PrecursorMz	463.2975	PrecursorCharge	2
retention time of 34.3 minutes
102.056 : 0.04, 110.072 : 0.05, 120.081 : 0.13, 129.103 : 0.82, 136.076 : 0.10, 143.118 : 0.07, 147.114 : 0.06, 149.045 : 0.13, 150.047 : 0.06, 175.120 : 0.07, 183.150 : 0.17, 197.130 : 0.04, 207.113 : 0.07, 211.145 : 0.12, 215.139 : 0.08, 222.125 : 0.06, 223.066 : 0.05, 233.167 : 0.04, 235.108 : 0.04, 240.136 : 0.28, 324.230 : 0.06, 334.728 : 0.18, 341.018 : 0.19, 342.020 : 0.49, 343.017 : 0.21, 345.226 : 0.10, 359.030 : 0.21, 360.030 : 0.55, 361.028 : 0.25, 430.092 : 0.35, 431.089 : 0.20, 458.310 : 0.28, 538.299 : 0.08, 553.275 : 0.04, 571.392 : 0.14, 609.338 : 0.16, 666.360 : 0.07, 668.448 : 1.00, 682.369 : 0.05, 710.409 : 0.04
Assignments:
  102.056 a1
  175.120 y1
  240.136 b2-H2O
  324.230 int. PII
  334.728 y6(2+)
  345.226 y3
  458.310 y4
  571.392 y5
  668.448 y6
Top hit: EKPIIIGR, 99%
Modified residues: none
Molecular formula: C42H76N12O11
Calculated mass: 924.5757 Da
Precursor error: +5.2 ppm
Explained intensity: 30%
Residues the ladder does not order: E1-K2, I6-G7

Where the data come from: Sampled organism(s): Saccharomyces cerevisiae. Sample details: material: mitochondria; genotype: wild type; method: Orbitrap Exploris 480, DDA positive mode. The protease used was trypsin. Precursor fragmentation: HCD.